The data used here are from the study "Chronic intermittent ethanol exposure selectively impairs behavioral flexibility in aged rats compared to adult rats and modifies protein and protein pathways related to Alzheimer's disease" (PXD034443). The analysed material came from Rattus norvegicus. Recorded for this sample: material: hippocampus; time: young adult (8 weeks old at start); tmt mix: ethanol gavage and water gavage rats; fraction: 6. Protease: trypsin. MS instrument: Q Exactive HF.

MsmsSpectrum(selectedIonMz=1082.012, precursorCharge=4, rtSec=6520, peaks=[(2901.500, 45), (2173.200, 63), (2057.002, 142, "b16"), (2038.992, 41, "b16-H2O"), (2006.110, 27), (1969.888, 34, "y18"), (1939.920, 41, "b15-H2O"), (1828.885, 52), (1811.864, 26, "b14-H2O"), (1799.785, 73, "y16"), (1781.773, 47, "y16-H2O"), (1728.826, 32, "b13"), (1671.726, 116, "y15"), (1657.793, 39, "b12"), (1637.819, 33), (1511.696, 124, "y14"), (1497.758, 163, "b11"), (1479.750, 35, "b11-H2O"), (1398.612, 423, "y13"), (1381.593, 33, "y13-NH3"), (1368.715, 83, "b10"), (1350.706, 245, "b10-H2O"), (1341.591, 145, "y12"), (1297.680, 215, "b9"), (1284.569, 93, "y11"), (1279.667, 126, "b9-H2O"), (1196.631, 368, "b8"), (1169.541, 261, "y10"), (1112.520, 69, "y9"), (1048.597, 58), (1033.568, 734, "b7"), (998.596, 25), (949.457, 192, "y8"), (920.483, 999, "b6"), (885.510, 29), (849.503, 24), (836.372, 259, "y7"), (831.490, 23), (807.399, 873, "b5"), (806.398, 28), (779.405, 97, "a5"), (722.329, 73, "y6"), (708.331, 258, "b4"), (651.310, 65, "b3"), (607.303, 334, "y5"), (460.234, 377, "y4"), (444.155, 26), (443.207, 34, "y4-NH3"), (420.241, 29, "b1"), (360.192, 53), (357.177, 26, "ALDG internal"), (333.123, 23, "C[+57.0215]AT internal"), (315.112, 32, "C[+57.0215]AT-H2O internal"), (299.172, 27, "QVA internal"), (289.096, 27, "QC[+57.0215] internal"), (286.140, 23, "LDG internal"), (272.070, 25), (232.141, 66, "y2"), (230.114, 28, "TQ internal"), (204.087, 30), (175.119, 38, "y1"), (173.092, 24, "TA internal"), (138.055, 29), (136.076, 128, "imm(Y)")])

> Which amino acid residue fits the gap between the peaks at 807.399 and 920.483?
The two peaks differ by 113.084; this matches leucine or isoleucine (L/I), residue mass 113.084.

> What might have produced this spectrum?
[+304.2071]-DC[+57.0215]AGVILYTAEC[+57.0215]ATQVALDGIQC[+57.0215]LGGN[+0.9840]GYINDFPMGR
ID confidence: secure

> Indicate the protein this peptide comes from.
Isovaleryl-CoA dehydrogenase, mitochondrial (Ivd, P12007), residues 357 to 393.

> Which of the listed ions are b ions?
b1, b3, b4, b5, b6, b7, b8, b9, b10, b11, b12, b13 and b16.

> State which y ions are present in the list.
y1, y2, y4, y5, y6, y7, y8, y9, y10, y11, y12, y13, y14, y15, y16 and y18.

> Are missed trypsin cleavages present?
No missed sites.